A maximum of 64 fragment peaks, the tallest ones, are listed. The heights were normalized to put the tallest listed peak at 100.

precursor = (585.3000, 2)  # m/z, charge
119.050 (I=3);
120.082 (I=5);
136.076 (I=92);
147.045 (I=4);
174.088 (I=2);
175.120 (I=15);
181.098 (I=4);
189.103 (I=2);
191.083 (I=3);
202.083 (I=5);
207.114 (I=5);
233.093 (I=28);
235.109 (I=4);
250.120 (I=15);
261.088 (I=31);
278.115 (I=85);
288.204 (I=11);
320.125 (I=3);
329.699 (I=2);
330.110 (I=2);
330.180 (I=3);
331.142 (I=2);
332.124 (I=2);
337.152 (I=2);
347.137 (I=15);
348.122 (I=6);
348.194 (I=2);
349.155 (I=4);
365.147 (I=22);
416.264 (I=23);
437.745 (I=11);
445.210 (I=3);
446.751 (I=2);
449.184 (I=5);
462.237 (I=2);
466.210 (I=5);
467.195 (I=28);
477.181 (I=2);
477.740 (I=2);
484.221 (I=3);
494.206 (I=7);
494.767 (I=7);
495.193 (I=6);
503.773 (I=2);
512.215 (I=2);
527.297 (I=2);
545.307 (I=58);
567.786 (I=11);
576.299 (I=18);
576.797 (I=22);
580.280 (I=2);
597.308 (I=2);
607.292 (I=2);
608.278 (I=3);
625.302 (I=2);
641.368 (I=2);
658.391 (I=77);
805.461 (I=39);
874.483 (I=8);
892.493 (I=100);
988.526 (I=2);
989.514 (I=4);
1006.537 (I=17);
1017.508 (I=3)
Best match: YNSFLEQLR (very likely, 90%)
PTMs: none
Formula: C53H80N14O16
Calculated monoisotopic mass: 1168.5877 Da
Share of listed intensity explained: 87%
Bonds covered: 8 of 8
Source protein: D-aminoacyl-tRNA deacylase 1 (DTD1, Q8TEA8)
Residues: 106-114
Species: Homo sapiens
Precursor neutral mass: 1168.585 Da
Explained peaks: 175.120 is y1; 288.204 is y2; 416.264 is y3; 545.307 is y4; 658.391 is y5; 329.699 is y5++; 805.461 is y6; 892.493 is y7; 446.751 is y7++; 1006.537 is y8; 503.773 is y8++; 278.115 is b2; 365.147 is b3; 512.215 is b4; 625.302 is b5; 527.297 is y4-H2O; 641.368 is y5-NH3; 874.483 is y7-H2O; 437.745 is y7-H2O++; 988.526 is y8-H2O; 989.514 is y8-NH3; 494.767 is y8-H2O++; 261.088 is b2-NH3; 347.137 is b3-H2O; 348.122 is b3-NH3; 494.206 is b4-H2O; 495.193 is b4-NH3; 607.292 is b5-H2O; 608.278 is b5-NH3; 250.120 is a2; 337.152 is a3; 484.221 is a4; 597.308 is a5; 576.299 is prec-H2O++; 576.797 is prec-NH3++; 174.088 is int NS-CO; 202.083 is int NS; 207.114 is int SF-CO; 235.109 is int SF; 330.180 is int SFL-H2O; 331.142 is int NSF-H2O; 348.194 is int SFL; 349.155 is int NSF; 462.237 is int NSFL; 120.082 is Imm-F; 136.076 is Imm-Y

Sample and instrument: Species of origin: Homo sapiens. These are HCD spectra.